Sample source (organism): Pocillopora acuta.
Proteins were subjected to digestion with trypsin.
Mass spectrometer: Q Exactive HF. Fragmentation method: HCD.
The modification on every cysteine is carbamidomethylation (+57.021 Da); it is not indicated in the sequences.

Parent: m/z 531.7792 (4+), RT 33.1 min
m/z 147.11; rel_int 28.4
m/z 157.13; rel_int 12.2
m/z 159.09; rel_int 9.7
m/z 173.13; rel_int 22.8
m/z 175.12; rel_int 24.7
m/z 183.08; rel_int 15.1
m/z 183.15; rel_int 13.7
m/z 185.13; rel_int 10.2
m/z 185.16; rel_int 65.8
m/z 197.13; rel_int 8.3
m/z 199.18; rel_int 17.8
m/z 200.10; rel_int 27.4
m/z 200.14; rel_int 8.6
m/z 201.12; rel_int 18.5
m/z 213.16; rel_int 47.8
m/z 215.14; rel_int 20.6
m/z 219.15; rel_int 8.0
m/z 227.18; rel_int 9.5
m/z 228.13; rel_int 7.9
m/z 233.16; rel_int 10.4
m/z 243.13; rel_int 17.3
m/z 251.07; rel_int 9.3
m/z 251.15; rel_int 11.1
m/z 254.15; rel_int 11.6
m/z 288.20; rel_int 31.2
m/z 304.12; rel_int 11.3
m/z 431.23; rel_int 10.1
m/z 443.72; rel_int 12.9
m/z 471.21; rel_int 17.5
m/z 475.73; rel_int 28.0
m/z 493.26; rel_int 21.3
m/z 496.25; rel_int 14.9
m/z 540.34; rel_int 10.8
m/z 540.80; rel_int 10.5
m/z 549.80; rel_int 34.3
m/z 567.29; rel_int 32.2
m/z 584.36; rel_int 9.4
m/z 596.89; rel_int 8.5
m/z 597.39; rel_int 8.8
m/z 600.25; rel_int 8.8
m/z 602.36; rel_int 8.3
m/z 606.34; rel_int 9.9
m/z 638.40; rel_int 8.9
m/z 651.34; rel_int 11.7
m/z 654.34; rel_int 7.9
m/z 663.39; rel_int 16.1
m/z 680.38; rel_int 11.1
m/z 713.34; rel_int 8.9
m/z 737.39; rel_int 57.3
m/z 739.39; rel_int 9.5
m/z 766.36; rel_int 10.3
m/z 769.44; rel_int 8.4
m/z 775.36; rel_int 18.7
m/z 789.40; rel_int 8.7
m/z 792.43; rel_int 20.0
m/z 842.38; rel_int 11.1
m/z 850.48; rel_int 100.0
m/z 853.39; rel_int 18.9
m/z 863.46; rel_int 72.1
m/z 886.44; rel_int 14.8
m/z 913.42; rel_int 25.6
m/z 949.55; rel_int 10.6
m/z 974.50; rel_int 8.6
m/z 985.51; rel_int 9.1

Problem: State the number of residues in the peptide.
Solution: 17 residues in total.

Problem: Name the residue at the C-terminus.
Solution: K = lysine.

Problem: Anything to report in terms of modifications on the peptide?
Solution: Negative.

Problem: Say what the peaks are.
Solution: 147.11: y1 +K, 886.44: y7, 443.72: y7++, 985.51: y8 +V, 493.26: y8++, 549.80: y9++ +I, 606.34: y10++ +I, 471.21: b3 +FWH, 713.34: b5 +IE, 842.38: b6 +E, 913.42: b7 +A, 496.25: y4-H2O, 159.09: immonium W

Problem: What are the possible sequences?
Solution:
* FWHIEEAIIVTDRETHK, 99%

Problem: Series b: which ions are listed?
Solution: b3, b5, b6 and b7.

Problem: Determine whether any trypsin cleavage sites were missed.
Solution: 1, after R13.

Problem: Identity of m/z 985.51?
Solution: The ion observed at m/z 985.51 is y8. It represents the last 8 residues (VTDRETHK), charge 1+.

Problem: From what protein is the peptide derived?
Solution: RRM domain-containing protein (pdam_00014775, A0A3M6TA27, Pocillopora damicornis), residues 90 to 106; the same sequence is also encoded elsewhere (other genes: 1).